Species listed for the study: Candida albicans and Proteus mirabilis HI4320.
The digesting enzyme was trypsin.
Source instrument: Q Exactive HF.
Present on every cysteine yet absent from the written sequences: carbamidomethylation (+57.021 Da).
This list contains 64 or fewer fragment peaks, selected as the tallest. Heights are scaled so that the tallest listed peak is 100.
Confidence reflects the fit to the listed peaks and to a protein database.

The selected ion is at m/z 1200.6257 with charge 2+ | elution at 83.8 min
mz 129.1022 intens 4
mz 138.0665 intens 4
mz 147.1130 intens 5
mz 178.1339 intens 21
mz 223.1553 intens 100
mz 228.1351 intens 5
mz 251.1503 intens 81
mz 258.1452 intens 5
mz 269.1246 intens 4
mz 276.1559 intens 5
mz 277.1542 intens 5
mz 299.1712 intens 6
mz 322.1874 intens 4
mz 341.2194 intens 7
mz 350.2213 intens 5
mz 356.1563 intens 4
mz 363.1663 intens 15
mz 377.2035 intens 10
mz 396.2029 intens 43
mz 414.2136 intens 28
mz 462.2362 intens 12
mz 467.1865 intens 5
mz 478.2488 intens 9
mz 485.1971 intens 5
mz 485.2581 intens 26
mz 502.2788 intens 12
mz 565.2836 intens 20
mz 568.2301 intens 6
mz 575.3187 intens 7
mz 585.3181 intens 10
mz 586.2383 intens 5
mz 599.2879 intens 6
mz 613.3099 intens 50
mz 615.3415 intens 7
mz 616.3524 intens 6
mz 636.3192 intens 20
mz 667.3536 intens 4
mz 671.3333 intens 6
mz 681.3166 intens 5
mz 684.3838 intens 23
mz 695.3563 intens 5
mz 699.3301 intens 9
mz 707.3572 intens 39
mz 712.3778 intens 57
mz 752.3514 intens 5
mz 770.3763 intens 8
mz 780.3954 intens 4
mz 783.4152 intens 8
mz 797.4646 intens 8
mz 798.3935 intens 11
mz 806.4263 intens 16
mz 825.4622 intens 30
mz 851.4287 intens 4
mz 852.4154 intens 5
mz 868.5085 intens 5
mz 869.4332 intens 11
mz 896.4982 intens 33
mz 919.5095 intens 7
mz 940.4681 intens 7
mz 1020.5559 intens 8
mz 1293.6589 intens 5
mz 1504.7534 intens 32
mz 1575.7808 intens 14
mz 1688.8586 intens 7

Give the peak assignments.
147.11 y1 | 276.16 y2 | 377.20 y3 | 478.25 y4 | 565.28 y5 | 636.32 y6 | 707.36 y7 | 806.43 y8 | 919.51 y9 | 1020.56 y10 | 1293.66 y13 | 1504.75 y15 | 1575.78 y16 | 1688.86 y17 | 251.15 b2 | 414.21 b3 | 613.31 b5 | 712.38 b6 | 825.46 b7 | 896.50 b8 | 129.10 y1-H2O | 258.15 y2-H2O | 396.20 b3-H2O | 695.36 b6-NH3 | 223.16 a2 | 585.32 a5 | 684.38 a6 | 797.46 a7 | 868.51 a8 | 228.14 int QV | 269.12 int PNG | 277.15 int IY | 299.17 int AQV | 341.22 int QVI | 356.16 int PNGS | 363.17 int YAQ | 462.24 int YAQV | 485.20 int PNGSE

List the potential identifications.
HIYAQVIAPNGSETLVAASTTEK
Match confidence: 0.99
Close rivals: none in contention